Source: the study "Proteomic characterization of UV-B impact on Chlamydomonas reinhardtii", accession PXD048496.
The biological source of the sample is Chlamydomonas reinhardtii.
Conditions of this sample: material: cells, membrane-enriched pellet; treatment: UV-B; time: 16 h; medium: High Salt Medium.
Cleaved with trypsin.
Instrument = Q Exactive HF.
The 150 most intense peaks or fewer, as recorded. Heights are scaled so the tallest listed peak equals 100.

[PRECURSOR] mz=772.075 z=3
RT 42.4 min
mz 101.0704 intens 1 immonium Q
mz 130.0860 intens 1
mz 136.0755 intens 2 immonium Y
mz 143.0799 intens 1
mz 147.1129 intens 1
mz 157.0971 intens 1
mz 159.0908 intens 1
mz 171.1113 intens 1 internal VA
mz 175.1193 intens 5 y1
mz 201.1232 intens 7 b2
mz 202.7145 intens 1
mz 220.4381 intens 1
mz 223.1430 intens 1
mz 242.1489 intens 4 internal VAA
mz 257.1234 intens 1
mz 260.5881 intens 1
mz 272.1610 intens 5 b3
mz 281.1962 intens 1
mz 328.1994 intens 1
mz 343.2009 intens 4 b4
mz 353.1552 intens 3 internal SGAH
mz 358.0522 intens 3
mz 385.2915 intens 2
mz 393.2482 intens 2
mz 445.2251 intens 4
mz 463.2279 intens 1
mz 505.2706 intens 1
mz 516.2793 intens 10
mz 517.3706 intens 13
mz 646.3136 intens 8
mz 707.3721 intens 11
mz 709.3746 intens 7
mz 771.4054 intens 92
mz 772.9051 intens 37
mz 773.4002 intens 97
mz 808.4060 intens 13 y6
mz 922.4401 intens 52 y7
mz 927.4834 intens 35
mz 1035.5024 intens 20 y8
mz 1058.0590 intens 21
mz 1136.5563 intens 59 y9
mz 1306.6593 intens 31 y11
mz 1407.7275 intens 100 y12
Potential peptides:
1. TVAAVSGAHITGITINQYQVDR	fairly high, 90%
Theoretical neutral mass: 2313.2077 Da | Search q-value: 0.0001 | Neutral mass: 2313.203 Da | Order not fixed by the main ion series: T1-V2, V5-I10, G12-I13, Q17-D21